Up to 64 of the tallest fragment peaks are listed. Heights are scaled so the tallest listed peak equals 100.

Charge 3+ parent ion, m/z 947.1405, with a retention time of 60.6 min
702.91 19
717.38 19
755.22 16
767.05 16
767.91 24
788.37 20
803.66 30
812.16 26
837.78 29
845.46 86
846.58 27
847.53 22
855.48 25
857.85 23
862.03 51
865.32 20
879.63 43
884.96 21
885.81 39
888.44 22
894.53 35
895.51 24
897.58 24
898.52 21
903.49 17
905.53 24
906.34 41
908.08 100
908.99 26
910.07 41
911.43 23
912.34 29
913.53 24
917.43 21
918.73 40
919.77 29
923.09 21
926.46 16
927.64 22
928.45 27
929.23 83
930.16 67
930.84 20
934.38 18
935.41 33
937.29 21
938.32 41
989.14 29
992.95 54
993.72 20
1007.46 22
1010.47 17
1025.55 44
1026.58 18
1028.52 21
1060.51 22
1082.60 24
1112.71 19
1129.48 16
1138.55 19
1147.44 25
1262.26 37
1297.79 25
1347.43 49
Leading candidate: LSLTSNPAAGLGPGAAGDAASGSAGAEEAAAVK
Posterior probability: 90%
Precursor error: +0.0 ppm | Share of listed intensity explained: 42% | Neutral mass: 2838.400 Da | Order taken from the database: L1-N6, P7-A8, P13-G17, D18-A20, S23-A24, E27-A30
What each peak is: 908.08 y22++ | 845.46 y9 | 992.95 y24++ | 1347.43 b32++ | 1025.55 b11 | 879.63 y21++ | 910.07 b22-H2O++ | 918.73 b22++ | 1262.26 b30++ | 912.34 b10 | 846.58 y9 isotope | 1297.79 b31++ | 1147.44 y13 | 855.48 b9 | 1082.60 b12 | 1060.51 y12 | 1007.46 b11-H2O | 1028.52 y25++ | 788.37 y8 | 1112.71 y27++ | 717.38 y7 | 702.91 y16++ | 767.05 y18++ or b18-H2O++

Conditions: Enzyme: trypsin. The fragmentation method was CID. MS2 resolution: low (0.5 m/z tolerance).